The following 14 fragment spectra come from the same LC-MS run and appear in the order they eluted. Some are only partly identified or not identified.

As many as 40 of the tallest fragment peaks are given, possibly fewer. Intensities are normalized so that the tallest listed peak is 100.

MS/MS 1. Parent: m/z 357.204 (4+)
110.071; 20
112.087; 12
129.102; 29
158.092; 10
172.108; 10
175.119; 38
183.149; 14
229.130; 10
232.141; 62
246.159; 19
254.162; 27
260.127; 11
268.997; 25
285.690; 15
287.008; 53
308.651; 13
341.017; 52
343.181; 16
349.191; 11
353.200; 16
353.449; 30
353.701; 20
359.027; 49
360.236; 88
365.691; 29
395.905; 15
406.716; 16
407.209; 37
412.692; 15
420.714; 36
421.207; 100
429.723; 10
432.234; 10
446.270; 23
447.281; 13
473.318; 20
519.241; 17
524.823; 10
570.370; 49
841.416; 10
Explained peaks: immonium R-NH3 at 112.087; y1-NH3 at 158.092; y1 at 175.119; y2-NH3 at 229.130; y2 at 246.159; b2 at 254.162; b10-H2O^2 at 432.234
Peptide call: RPAVQAGGGSRAAAR with an M+1 precursor
Certainty: very low, 20%
Other possibilities: KGADSGLLAEPVIR (very low, 5%)
More than one sequence is compatible with the scan.

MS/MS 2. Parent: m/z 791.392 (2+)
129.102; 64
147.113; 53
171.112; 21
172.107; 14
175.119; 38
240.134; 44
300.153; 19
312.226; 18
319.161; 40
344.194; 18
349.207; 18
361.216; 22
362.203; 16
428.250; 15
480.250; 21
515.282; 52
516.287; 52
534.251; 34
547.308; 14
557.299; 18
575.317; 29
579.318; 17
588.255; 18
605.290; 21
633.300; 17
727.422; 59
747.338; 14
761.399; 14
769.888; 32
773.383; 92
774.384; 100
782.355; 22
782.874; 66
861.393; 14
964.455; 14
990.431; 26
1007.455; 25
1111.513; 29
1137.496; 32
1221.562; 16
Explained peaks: y1-H2O at 129.102; y1 at 147.113; b2 at 171.112; b3 at 300.153; y3-NH3 at 344.194; y3 at 361.216; b4 at 428.250; internal EKFE at 534.251; b5-H2O at 557.299; b5 at 575.317; y11-NH3^2 at 633.300; prec-NH3^2 at 782.874; y8-NH3 at 861.393; y9-NH3 at 990.431; y9 at 1007.455; y10-NH3 at 1137.496; b11 at 1221.562
Peptide call: LGEKFEETTADGR[+0.9840]K
Certainty: low, 40%
Other possibilities: none found

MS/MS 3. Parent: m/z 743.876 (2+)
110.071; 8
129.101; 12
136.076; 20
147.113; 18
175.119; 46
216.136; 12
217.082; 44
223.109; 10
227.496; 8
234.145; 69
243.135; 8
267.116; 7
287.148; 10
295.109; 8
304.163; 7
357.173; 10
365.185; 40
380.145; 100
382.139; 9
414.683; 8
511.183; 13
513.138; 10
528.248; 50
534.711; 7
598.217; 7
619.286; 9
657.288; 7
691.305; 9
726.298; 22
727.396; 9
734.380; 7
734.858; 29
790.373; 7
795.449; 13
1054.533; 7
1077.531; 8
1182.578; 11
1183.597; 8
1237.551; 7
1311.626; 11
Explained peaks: immonium H at 110.071; y1 at 175.119; b2-NH3 at 287.148; y2 at 304.163; b6^2 at 414.683; b5 at 691.305; prec-H2O^2 at 734.380; prec-NH3^2 at 734.858; y6 at 795.449; b8 at 1054.533; b9 at 1182.578; b10 at 1311.626
Peptide call: FREEEHLLQER with an M+1 precursor
Certainty: very high, 99%
Other possibilities: none found
Bond coverage: 5 of 10

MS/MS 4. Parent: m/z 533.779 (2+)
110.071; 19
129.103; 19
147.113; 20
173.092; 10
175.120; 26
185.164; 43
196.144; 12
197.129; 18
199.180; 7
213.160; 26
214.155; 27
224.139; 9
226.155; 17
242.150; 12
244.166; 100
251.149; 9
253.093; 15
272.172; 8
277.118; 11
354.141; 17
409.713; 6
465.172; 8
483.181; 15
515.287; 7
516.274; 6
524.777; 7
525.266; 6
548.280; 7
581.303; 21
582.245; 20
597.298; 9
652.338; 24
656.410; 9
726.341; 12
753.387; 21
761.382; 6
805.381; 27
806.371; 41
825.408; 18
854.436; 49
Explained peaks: immonium H at 110.071; y1-H2O at 129.103; y1 at 147.113; internal LV-CO at 185.164; internal LV at 213.160; a2 at 214.155; b2-H2O at 224.139; y2-H2O at 226.155; b2 at 242.150; y2 at 244.166; internal HD at 253.093; internal THD at 354.141; internal ETHD at 483.181; prec-H2O^2 at 524.777; prec-NH3^2 at 525.266; y5 at 597.298; y6 at 726.341; b7-H2O at 805.381; b7-NH3 at 806.371; y7 at 825.408
Peptide call: QLVETHDPK
Certainty: very high, 99%
Other possibilities: none found
Bond coverage: 5 of 8

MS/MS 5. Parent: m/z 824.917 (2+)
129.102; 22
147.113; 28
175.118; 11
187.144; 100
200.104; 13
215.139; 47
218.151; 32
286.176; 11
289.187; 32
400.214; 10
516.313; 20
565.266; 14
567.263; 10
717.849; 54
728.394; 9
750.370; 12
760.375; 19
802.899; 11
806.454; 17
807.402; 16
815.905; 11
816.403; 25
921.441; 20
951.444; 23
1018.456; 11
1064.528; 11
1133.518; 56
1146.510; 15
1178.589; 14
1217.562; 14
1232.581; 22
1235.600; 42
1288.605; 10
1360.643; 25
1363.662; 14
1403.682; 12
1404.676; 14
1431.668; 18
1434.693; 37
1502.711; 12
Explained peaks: nothing assigned
Peptide call: unknown

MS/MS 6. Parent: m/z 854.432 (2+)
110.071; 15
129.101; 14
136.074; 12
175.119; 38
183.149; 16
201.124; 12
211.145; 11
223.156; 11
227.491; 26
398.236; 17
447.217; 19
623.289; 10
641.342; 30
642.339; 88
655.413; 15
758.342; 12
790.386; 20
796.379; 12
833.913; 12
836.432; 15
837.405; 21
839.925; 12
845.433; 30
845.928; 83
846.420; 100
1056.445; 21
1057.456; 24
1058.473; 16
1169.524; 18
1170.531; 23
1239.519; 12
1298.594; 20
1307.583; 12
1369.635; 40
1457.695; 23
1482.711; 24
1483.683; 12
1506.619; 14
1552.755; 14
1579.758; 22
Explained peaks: immonium Y at 136.074; y1 at 175.119; y13^2 at 790.386; prec-H2O^2 at 845.433; prec-NH3^2 at 845.928; y8 at 1056.445; y8 M+1 at 1057.456; y9 at 1169.524; y9 M+1 at 1170.531; y10 at 1298.594; y11 at 1369.635; y12 at 1482.711; y13 at 1579.758
Peptide call: KPLAQ[+0.9840]LTEEETYER
Certainty: high, 85%
Other possibilities: none found
Bond coverage: 7 of 13

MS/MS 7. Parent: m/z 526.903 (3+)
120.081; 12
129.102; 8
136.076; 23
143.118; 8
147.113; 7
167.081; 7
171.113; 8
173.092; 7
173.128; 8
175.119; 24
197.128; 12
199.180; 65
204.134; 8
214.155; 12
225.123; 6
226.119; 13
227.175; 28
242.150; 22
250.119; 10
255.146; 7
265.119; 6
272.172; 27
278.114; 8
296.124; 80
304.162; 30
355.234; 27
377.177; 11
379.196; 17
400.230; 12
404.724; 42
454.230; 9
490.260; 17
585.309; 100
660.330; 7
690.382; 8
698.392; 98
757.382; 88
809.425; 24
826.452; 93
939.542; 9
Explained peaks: immonium Y at 136.076; y1 at 175.119; y3 at 377.177; y4 at 490.260; y6 at 690.382
Peptide call: N[+0.9840]GQHYC[+57.0215]GASLISDR
Certainty: moderate, 65%
Other possibilities: none found

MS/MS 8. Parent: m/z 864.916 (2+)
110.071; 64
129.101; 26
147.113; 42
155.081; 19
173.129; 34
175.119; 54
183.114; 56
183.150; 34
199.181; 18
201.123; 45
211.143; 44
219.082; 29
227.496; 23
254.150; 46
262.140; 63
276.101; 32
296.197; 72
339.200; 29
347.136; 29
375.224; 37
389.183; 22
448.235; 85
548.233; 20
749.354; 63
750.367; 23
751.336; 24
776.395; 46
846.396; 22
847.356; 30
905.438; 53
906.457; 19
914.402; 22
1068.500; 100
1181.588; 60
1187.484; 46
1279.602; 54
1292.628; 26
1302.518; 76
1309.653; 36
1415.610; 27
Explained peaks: y1-H2O at 129.101; y1 at 147.113; a2 at 173.129; b2-H2O at 183.114; b2 at 201.123; b3-H2O at 254.150; y2 at 262.140; internal AM[+15.9949]Q at 347.136; y3 at 375.224; internal M[+15.9949]QL at 389.183; y6 at 776.395; y7 at 905.438; y8 at 1068.500; y9 at 1181.588; y10-NH3 at 1292.628; y10 at 1309.653
Peptide call: VTAM[+15.9949]QLYEC[+57.0215]QLIDK with an M+1 precursor
Certainty: high, 85%
Other possibilities: none found
Bond coverage: 9 of 13

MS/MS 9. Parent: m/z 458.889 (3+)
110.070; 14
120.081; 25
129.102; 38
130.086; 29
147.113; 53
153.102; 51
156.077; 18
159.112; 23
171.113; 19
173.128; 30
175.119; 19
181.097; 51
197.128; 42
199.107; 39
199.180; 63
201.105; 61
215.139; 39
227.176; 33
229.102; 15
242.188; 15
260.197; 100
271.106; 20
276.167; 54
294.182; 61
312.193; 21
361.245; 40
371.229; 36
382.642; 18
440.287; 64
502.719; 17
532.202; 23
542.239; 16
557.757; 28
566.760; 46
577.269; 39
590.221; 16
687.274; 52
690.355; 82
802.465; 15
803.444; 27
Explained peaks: immonium F at 120.081; y1-H2O at 129.102; y1-NH3 at 130.086; y1 at 147.113; a2 at 215.139; y10-H2O^2 at 557.757; y10^2 at 566.760
Peptide call: ELSVAEDSFLVK with a calcium ion in place of two protons (+37.947 Da); the site is not settled
Certainty: low, 40%
Other possibilities: none found

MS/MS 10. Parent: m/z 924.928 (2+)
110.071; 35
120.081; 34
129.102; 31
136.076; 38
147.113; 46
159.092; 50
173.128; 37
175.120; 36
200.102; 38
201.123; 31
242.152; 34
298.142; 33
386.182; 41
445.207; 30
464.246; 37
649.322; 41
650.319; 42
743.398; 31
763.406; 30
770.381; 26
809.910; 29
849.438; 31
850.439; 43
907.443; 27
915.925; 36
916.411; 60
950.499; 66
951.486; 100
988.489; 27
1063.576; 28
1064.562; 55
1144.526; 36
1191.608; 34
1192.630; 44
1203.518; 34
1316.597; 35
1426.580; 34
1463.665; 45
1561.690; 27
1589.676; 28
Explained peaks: immonium F at 120.081; y1-H2O at 129.102; immonium Y at 136.076; y1 at 147.113; immonium W at 159.092; b2 at 200.102; b3 at 386.182; prec-H2O^2 at 915.925; prec-NH3^2 at 916.411; y9 at 1203.518; y10 at 1316.597; b11 at 1426.580; y11 at 1463.665; b12 at 1589.676
Peptide call: QAWFIENEEQEYIK and a sodium ion in place of a proton (+21.982 Da), position not fixed by the fragments
Certainty: high, 90%
Other possibilities: none found

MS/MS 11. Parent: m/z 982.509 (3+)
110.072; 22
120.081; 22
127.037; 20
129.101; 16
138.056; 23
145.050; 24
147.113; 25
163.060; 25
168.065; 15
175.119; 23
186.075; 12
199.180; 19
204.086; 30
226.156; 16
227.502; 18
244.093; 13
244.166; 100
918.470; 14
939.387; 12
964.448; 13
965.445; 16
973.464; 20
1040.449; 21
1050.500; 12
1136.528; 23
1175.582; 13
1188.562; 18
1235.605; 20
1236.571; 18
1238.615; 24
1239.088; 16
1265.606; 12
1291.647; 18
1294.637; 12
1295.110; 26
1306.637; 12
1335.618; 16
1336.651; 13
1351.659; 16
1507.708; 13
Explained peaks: immonium H at 110.072; immonium F at 120.081; y1-H2O at 129.101; y1 at 147.113; y2-H2O at 226.156; y2 at 244.166; b8 at 939.387; b9 at 1040.449; b21^2 at 1188.562; b11 at 1236.571; b23^2 at 1294.637; b12 at 1335.618
Peptide call: ALDQNMEHTPVVFEDVTLHQAVILPK with an M+1 precursor
Certainty: moderate, 75%
Other possibilities: ALDQNMEHTPVVFEDVTLHQ[+0.9840]AVILPK (very low, 15%)
The 1 Da shift has two readings: isotope or deamidation.

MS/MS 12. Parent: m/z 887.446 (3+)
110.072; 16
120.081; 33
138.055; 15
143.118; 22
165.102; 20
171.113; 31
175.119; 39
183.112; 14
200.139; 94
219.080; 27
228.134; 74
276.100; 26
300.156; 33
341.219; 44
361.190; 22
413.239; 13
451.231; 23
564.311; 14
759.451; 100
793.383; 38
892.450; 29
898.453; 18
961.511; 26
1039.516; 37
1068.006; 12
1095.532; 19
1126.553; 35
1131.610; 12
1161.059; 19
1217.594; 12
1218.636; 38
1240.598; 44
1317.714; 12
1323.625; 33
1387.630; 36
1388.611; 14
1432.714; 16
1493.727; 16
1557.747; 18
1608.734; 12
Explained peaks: a2 at 143.118; b2 at 171.113; y1 at 175.119; b3 at 300.156; b4 at 413.239; y18^2 at 1068.006; y13 at 1608.734
Peptide call: AVELLADIVQN[+0.9840]C[+57.0215]SLEDSQIEKER
Certainty: low, 45%
Other possibilities: AVELLADIVQNC[+57.0215]SLEDSQ[+0.9840]IEKER (very low, 10%); AVELLADIVQNC[+57.0215]SLEDSQIEKER with an M+1 precursor (very low, 5%)

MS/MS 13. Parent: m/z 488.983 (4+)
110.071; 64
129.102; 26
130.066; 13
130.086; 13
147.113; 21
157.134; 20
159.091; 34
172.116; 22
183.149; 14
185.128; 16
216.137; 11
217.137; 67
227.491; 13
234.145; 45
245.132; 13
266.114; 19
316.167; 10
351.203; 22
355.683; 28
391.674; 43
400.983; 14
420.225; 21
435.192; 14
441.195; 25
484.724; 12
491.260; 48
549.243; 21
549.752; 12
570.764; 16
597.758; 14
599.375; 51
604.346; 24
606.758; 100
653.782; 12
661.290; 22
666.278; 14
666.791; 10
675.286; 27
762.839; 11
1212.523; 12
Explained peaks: immonium H at 110.071; y1-H2O at 129.102; y1-NH3 at 130.086; y1 at 147.113; internal IA-CO at 157.134; immonium W at 159.091; internal IA at 185.128; y2-H2O at 216.137; a2 at 217.137; y2 at 234.145; b2 at 245.132; b3 at 316.167; y3 at 420.225; prec-NH3^4 at 484.724; y4 at 491.260; y5 at 604.346; y11-H2O^2 at 653.782; b12-H2O^2 at 666.278; b12^2 at 675.286; y13^2 at 762.839; b11 at 1212.523
Peptide call: MIALSIDSVEDHLAWSK + a calcium ion in place of two protons (+37.947 Da) (site open)
Certainty: high, 90%
Other possibilities: none found

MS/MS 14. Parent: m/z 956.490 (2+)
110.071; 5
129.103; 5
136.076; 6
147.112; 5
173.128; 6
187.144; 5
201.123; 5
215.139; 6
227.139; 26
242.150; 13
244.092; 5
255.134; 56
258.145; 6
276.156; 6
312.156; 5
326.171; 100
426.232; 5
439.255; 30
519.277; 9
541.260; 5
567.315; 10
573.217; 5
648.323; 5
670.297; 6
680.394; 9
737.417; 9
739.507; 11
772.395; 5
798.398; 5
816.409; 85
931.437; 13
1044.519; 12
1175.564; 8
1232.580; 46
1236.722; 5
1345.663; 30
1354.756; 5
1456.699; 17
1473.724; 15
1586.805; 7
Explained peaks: y1-H2O at 129.103; y1 at 147.112; a2 at 227.139; internal IQ at 242.150; b2 at 255.134; y2-H2O at 258.145; y2 at 276.156; b3 at 326.171; internal PAEK at 426.232; b4 at 439.255; y4 at 519.277; internal PAEKD at 541.260; b5 at 567.315; y5 at 648.323; b6 at 680.394; b7 at 737.417; y7-H2O at 798.398; y7 at 816.409; y8 at 931.437; y9 at 1044.519; y10 at 1175.564; y11 at 1232.580; y12 at 1345.663; y13-NH3 at 1456.699; y13 at 1473.724; y14 at 1586.805
Peptide call: [+26.0157]-DLAIQLGMLDPAEKDEK
Certainty: high, 85%
Other possibilities: none found
Bond coverage: 13 of 16

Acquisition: The biological source of the sample is Bos taurus. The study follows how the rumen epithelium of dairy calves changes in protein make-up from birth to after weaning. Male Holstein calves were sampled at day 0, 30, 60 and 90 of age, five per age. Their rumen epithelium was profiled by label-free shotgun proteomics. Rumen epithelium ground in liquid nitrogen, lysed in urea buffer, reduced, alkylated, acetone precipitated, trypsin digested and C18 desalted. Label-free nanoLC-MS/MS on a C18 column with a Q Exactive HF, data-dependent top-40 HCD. Enzyme used for proteolysis: trypsin. Instrument: Q Exactive HF; fragmentation: HCD.